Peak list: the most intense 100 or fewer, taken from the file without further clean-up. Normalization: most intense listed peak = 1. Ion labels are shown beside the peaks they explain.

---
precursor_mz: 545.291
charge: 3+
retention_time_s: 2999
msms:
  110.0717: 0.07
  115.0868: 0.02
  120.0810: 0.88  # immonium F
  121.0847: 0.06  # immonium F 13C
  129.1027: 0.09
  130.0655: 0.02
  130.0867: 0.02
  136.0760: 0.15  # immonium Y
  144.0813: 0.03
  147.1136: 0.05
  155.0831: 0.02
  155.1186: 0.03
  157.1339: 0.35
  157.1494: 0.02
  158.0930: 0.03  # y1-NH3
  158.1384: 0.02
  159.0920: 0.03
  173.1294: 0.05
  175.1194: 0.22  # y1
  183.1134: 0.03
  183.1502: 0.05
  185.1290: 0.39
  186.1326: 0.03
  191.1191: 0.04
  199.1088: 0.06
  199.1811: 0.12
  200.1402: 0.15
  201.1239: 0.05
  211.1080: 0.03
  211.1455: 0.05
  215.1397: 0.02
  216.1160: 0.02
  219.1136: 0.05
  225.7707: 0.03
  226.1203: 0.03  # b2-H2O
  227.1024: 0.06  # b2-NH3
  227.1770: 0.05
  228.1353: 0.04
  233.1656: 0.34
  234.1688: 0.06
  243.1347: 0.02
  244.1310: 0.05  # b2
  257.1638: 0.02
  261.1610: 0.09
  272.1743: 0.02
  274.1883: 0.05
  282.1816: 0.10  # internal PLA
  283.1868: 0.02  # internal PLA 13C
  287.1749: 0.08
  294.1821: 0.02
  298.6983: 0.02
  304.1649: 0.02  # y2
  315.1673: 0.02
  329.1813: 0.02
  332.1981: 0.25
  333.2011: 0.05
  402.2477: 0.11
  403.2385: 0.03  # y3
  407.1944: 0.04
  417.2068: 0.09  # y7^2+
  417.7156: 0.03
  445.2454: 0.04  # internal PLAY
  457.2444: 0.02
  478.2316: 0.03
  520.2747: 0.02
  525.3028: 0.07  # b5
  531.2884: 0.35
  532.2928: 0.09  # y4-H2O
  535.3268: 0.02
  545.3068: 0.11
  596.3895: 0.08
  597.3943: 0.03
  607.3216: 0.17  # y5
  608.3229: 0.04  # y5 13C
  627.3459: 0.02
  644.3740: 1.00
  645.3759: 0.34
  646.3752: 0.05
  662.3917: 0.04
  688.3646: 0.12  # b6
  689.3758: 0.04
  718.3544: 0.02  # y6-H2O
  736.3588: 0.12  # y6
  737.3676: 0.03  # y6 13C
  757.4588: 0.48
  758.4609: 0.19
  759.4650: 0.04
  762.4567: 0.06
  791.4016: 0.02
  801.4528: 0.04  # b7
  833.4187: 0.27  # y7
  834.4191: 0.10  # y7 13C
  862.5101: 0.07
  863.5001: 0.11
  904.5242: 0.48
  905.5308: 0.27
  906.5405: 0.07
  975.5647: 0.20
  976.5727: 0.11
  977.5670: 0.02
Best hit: KDPLAYLPEGFVER [0.99]
Elemental formula: C76H116N18O22 | Theoretical neutral mass: 1632.8512 Da | Explained intensity: 27% | Cleavages seen: 9 of 13 | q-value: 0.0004 | Protein: Glycosyltransferase (CFC21_045467, A0A9R1JYL7) | Location: 326-339 | Observed mass: 1632.851 Da | Order taken from the database: K1-D2, P3-A5, G10-F11
Probable co-eluting peptide: LAFILEQVR, charge 2, m/z 544.83; its peaks: b2 185.1290, y2 274.1883, b3 332.1981, y3 402.2477, y4 531.2884, y5 644.3740, y6 757.4588, y7 904.5242, y8 975.5647

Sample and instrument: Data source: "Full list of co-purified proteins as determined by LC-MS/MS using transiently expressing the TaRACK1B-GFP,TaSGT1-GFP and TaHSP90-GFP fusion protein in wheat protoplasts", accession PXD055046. Organism(s): Triticum aestivum. Sample details: material: protoplasts; genotype: transient expression of TaSGT1-GFP; treatment: bait TaSGT1-GFP; time: 16 h after transfection; extract: immunoprecipitation eluate. Digestion of the proteins employed trypsin. Precursor fragmentation: HCD.